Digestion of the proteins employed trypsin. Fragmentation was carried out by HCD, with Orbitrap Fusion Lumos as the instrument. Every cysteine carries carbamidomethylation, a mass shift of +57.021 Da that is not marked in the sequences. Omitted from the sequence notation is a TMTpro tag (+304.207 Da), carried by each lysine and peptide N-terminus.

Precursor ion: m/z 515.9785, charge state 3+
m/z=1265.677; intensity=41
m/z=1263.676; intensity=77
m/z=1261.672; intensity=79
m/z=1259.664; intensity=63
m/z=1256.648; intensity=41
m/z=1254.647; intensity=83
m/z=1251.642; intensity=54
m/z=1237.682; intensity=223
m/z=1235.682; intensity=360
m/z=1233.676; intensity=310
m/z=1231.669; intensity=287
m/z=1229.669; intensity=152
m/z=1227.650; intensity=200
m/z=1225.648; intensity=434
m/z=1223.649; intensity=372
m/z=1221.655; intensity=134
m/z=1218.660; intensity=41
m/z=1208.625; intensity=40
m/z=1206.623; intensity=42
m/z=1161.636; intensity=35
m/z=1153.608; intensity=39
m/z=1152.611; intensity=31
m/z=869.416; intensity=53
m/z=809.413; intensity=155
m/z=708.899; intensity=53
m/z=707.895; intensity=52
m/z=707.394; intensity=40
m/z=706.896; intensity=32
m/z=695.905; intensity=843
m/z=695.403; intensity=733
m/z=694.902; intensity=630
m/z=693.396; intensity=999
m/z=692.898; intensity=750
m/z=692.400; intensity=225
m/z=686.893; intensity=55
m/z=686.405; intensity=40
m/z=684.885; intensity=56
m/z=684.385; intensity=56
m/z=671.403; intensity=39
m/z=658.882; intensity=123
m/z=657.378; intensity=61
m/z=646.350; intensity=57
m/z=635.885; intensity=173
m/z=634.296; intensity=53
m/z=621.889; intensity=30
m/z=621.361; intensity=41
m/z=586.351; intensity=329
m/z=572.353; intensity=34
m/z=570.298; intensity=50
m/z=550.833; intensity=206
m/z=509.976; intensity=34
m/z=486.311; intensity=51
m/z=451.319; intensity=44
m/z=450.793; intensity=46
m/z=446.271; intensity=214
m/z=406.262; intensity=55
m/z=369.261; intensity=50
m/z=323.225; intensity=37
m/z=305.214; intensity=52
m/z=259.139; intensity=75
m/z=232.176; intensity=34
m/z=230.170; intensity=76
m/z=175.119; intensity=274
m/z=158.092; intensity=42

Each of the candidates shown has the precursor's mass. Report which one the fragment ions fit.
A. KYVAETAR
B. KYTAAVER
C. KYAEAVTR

(C)
Totals of matched b and y ions: 6 for A, 8 for B and 11 for C.

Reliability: near certain
Peak identities: y1-NH3+ (158.09); y1+ (175.12); y2-NH3+ (259.14); cleaved tag (305.21); b1++ (369.26); y4+ (446.27); b2++ (450.79); b3++ (486.31); precursor-H2O+++ (509.98); b4++ (550.83); b5++ (586.35); b6++ (635.89); y6+ (646.35); b7++ (686.41); y7+ (809.41)